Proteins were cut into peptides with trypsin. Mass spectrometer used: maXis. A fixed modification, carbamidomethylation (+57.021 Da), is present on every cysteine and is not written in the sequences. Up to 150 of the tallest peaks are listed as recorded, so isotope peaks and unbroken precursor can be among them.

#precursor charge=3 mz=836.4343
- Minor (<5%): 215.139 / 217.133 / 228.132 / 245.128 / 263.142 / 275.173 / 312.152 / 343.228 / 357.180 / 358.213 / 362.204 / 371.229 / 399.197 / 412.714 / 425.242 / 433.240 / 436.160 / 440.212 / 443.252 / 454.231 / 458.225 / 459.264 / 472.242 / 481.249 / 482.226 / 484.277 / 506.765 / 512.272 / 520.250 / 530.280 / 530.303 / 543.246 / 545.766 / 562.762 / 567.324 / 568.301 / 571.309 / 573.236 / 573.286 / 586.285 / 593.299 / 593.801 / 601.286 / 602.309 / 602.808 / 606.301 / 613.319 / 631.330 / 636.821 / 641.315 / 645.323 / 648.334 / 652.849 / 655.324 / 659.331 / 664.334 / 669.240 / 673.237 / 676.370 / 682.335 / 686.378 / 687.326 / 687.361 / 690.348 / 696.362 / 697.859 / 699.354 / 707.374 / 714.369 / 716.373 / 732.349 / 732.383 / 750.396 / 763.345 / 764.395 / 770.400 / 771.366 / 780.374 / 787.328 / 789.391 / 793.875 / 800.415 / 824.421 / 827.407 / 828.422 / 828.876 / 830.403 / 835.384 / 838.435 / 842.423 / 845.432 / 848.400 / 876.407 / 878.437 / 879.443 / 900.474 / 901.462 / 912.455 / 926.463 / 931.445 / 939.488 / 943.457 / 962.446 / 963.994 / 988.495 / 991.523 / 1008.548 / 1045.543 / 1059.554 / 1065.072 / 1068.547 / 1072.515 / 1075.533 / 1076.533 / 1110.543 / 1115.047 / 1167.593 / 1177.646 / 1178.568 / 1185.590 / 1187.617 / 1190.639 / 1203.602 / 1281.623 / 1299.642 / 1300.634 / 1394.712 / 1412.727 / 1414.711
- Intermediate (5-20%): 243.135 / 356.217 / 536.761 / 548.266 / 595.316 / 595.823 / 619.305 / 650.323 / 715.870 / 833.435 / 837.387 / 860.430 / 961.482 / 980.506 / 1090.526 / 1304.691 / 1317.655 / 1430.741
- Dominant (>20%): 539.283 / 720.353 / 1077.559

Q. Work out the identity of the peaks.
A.
ion	m/z
a2	215.139
PF-CO internal	217.133
IN internal	228.132
b2	243.135
PF internal	245.128
y3	275.173
b3	356.217
EIN internal	357.180
LPF internal	358.213
y4	362.204
b4-H2O	425.242
y5	433.240
b4	443.252
TEIN internal	458.225
PFIT internal	459.264
QTEI internal	472.242
b5-H2O	512.272
b5	530.280
y11++	539.283
y6	548.266
y12++	595.823
y7-H2O	601.286
b6-H2O	613.319
y7	619.305
b6	631.330
PFITAD internal	645.323
y13++	652.849
b7-H2O	714.369
y8	720.353
b7	732.383
y16++	824.421
y9	833.435
b8-H2O	842.423
b8	860.430
b9	961.482
y10	980.506
y11-H2O	1059.554
b10-H2O	1072.515
y21++	1076.533
y11	1077.559
b10	1090.526
b11-H2O	1185.590
y12	1190.639
b11	1203.602
b12-H2O	1299.642
y13	1304.691
b12	1317.655
b13-H2O	1412.727
b13	1430.741

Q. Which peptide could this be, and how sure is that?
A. IELSSTTQTEINLPFITADASGAK (confidence 99%)

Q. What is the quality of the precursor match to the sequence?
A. The computed m/z is 836.4340; the error is therefore +0.3 ppm.

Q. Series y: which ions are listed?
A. y3, y4, y5, y6, y7, y8, y9, y10, y11, y12, y13, y16 and y21.

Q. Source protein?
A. Heat shock 70 kDa protein 9, mitochondrial (HSP70-9, Q8GUM2), residues 315 to 338 (not unique: other genes encoding it, 1).

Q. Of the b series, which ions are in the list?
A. b2, b3, b4, b5, b6, b7, b8, b9, b10, b11, b12 and b13.